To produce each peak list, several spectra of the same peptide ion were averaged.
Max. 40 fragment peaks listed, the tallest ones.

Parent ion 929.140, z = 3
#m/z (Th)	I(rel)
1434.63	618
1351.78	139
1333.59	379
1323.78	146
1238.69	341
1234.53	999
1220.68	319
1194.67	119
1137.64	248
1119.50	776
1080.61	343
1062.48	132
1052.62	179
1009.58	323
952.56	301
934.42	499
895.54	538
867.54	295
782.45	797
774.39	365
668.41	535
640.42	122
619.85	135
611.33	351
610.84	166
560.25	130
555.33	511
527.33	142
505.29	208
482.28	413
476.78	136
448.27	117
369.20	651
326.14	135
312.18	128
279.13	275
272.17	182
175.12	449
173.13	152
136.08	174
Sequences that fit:
1) RELGVINIGGAGTITVDGQC(+57.02)YEIGHR [0.99]
Source protein: 4-deoxy-L-threo-5-hexosulose-uronate ketol-isomerase (kduI, Q46938)
Stretches of unproven order: R1-V5
Peak labels:
ion	m/z
imm(Y)	136.08
y1	175.12
y2	312.18
y3	369.20
b8^2	448.27
b9^2	476.78
y4	482.28
b10^2	505.29
a5	527.33
b5	555.33
y9^2	560.25
b13-H2O^2	610.84
y5	611.33
b13^2	619.85
a6	640.42
b6	668.41
y6	774.39
b7	782.45
a8	867.54
b8	895.54
y7	934.42
b9	952.56
b10	1009.58
a11	1052.62
y8	1062.48
b11	1080.61
y9	1119.50
b12	1137.64
b13-H2O	1220.68
y10	1234.53
b13	1238.69
a14	1323.78
y11	1333.59
b14	1351.78
y12	1434.63

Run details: The origin of the sample is Escherichia coli. Acquired with HCD fragmentation.